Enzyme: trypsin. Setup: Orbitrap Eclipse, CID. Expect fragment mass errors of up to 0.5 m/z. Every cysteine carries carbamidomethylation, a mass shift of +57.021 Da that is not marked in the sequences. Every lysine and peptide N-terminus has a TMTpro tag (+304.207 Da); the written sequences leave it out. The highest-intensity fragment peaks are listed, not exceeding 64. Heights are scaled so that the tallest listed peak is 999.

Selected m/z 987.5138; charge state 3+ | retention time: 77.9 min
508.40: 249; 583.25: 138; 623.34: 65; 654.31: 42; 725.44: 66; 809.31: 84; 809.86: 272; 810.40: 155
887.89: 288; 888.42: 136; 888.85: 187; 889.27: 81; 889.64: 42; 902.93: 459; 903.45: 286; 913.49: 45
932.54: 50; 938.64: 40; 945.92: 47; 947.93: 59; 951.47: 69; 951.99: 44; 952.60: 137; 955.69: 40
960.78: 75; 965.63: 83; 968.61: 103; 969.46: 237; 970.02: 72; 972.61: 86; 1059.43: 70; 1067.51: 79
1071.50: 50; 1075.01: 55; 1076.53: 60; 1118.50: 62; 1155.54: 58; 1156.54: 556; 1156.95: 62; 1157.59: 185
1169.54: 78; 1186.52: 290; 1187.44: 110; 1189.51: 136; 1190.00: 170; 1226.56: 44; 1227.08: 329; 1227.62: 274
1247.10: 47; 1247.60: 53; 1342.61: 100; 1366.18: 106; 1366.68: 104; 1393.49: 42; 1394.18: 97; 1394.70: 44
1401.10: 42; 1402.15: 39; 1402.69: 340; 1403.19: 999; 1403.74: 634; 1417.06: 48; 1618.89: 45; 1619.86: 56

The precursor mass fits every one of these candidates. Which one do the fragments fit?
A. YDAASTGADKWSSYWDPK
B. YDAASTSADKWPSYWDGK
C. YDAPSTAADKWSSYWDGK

Answer B: YDAASTSADKWPSYWDGK.

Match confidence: very strong, 99%
Ion assignments: {"y2": 508.40, "b2": 583.25, "y3": 623.34, "b3": 654.31, "b4": 725.44, "y4": 809.31, "b10(2+)": 809.86, "y9(2+)": 887.89, "b11(2+)": 902.93, "b6": 913.49, "b12(2+)": 951.47, "y5 or y11-NH3(2+)": 972.61, "y6": 1059.43, "b14-H2O(2+)": 1067.51, "b8": 1071.50, "y13(2+)": 1075.01, "b14(2+)": 1076.53, "y14(2+)": 1118.50, "y7": 1156.54, "b15(2+)": 1169.54, "b9": 1186.52, "b9 isotope": 1187.44, "y16(2+)": 1190.00, "b16(2+)": 1227.08, "y8": 1342.61, "b10": 1618.89, "b10 isotope": 1619.86}